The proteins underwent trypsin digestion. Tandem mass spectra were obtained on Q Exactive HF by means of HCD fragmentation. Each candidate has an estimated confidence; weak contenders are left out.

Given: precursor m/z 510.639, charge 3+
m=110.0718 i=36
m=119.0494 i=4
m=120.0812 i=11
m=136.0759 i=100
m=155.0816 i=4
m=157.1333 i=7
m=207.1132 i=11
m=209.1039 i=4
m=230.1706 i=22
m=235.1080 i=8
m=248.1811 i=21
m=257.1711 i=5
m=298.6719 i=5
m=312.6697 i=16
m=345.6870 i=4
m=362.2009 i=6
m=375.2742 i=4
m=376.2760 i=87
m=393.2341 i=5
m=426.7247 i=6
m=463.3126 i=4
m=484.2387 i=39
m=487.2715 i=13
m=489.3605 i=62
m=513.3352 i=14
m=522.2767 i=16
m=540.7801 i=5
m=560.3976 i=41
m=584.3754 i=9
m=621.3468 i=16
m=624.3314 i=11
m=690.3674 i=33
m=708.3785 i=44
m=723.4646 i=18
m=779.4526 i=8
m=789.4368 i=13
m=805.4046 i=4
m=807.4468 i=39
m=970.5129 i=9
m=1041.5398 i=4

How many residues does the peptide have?
Its length is 9 residues.

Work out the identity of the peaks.
376.2760: y1 +K(tmt); 489.3605: y2 +L; 560.3976: y3 +A; 723.4646: y4 +Y; 393.2341: b1 +(tmt)-Y; 522.2767: b2 +E; 621.3468: b3 +V; 708.3785: b4 +S; 807.4468: b5 +V; 970.5129: b6 +Y; 1041.5398: b7 +A; 690.3674: b4-H2O; 789.4368: b5-H2O; 779.4526: a5; 207.1132: int. YA-CO; 235.1080: int. YA; 136.0759: immonium Y; 230.1706: whole tag

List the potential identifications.
(tmt)-YEVSVYALK(tmt) - 0.99

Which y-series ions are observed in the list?
y1, y2, y3 and y4.

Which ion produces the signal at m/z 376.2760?
m/z 376.2760 is identified as y1, representing the last residue (K), charge 1+.

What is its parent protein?
Fibronectin (Fn1, P04937), residues 1878 to 1886.

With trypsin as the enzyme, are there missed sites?
No site was missed.